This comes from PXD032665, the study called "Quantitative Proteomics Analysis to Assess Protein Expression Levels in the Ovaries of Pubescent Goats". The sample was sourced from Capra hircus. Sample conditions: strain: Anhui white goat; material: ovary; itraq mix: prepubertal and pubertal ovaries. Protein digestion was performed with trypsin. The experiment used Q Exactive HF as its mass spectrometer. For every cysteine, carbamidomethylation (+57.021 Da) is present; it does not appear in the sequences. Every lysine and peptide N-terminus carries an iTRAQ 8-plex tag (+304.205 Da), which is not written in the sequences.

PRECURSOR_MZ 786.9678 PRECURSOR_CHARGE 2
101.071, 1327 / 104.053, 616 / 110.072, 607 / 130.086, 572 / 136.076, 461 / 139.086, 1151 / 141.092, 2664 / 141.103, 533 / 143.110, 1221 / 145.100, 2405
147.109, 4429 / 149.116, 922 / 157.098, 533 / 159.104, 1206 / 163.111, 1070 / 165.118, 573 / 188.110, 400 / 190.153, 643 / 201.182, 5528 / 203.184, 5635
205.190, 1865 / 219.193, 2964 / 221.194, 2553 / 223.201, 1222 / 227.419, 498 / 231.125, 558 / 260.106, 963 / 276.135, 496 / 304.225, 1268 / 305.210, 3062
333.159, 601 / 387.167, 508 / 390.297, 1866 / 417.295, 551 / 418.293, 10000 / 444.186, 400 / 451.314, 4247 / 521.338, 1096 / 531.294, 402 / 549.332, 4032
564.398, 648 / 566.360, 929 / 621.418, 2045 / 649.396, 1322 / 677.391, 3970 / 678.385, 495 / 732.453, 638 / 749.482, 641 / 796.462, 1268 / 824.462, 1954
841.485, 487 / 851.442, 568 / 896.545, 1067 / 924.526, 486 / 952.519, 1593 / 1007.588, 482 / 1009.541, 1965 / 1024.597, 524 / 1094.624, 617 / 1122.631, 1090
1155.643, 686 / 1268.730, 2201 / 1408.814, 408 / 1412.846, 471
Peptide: LMQFQGLK
Certainty: 0.99
Also possible: none
Elemental formula: C58[13C]14H121N17[15N]2O17S; Monoisotopic mass: 1571.9319 Da; Precursor mass error: -6.9 ppm; Backbone bonds with an ion: 7 of 7; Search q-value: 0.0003; Measured neutral mass: 1571.921 Da
Fragment assignments: 101.071 imm. Q, 104.053 imm. M, 260.106 int(MQ), 276.135 int(QF), 305.210 whole tag, 390.297 a1+, 418.293 b1+, 451.314 y1+, 521.338 a2+, 549.332 b2+, 564.398 y2+, 621.418 y3+, 649.396 a3+, 677.391 b3+, 732.453 y4-NH3+, 749.482 y4+, 796.462 a4+, 824.462 b4+, 896.545 y5+, 924.526 a5+, 952.519 b5+, 1007.588 y6-NH3+, 1009.541 b6+, 1024.597 y6+, 1094.624 a7+, 1122.631 b7+, 1155.643 y7+